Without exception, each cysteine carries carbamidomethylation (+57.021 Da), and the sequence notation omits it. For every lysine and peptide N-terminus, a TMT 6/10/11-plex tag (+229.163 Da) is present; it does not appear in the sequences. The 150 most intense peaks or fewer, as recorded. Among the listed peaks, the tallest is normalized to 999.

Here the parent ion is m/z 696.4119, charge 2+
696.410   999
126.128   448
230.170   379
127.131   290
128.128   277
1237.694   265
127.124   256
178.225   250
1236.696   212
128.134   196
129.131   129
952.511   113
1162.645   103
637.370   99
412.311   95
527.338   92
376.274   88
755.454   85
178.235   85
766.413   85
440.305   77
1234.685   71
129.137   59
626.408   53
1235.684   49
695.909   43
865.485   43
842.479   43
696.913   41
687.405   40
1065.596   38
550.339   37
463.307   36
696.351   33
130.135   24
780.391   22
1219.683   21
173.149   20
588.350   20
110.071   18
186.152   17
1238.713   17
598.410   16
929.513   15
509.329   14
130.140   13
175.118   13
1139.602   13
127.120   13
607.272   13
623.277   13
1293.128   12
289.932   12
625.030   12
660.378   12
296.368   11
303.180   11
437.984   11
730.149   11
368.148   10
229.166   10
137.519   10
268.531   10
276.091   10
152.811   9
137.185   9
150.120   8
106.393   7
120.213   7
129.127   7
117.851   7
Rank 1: PISVESSSK (near certain)
Mods: only the fixed ones
Calculated monoisotopic mass: 1390.8073 Da
Bond coverage: 8 of 8
From protein: Calcyclin-binding protein (Cacybp, Q6AYK6)
Position in protein: 136-144
Taxon: Rattus norvegicus
Fragment annotation: 126.128 reporter, 127.120 reporter, 127.124 reporter, 127.131 reporter, 128.128 reporter, 128.134 reporter, 129.127 reporter, 129.131 reporter, 129.137 reporter, 130.135 reporter, 130.140 reporter, 230.170 whole tag, 376.274 y1, 412.311 a2, 440.305 b2, 463.307 y2, 509.329 b3-H2O, 527.338 b3, 550.339 y3, 598.410 a4, 626.408 b4, 637.370 y4, 687.405 precursor-H2O^2, 696.410 precursor^2, 696.913 precursor^2+i, 755.454 b5, 766.413 y5, 842.479 b6, 865.485 y6, 929.513 b7, 952.511 y7, 1065.596 y8

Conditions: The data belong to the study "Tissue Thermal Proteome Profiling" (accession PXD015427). Sampled organism(s): Rattus norvegicus. Proteolysis: trypsin. Data were collected with HCD fragmentation on Q Exactive.